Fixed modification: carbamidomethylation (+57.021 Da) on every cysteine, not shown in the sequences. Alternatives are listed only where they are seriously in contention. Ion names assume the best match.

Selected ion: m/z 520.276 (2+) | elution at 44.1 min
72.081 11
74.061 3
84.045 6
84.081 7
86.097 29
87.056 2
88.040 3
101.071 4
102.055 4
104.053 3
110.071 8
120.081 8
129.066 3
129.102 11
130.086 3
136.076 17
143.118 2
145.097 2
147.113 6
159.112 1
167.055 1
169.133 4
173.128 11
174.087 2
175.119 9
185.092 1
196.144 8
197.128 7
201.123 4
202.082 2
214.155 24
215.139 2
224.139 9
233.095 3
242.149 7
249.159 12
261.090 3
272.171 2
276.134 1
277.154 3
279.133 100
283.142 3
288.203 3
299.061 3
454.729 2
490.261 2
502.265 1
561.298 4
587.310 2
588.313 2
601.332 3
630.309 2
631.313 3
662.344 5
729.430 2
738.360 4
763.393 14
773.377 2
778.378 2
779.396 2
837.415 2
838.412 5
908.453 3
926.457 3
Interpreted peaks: 175.119 is y1, 490.261 is y4, 561.298 is y5, 662.344 is y6, 763.393 is y7, 926.457 is y8, 277.154 is b2, 908.453 is y8-H2O, 454.729 is y8-H2O^2+, 249.159 is a2, 74.061 is imm. T, 86.097 is imm. L/I, 88.040 is imm. D, 136.076 is imm. Y
Suggested sequence: IYTTALSDR, very high, 98%
Mods: none; Chemical formula: C45H74N12O16; Calculated monoisotopic mass: 1038.5346 Da; Matched intensity: 26%; Bond coverage: 6 of 8; Precursor neutral mass: 1038.537 Da

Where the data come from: The biological source of the sample is Mus musculus. Sample details: material: whole brain; genotype: microglia-specific Grb2 knockout (Cx3cr1-Cre Grb2 fl/fl); health: hydrocephalus. Enzyme used for proteolysis: trypsin. The mass spectrometer used was Q Exactive Plus, with HCD as the fragmentation method.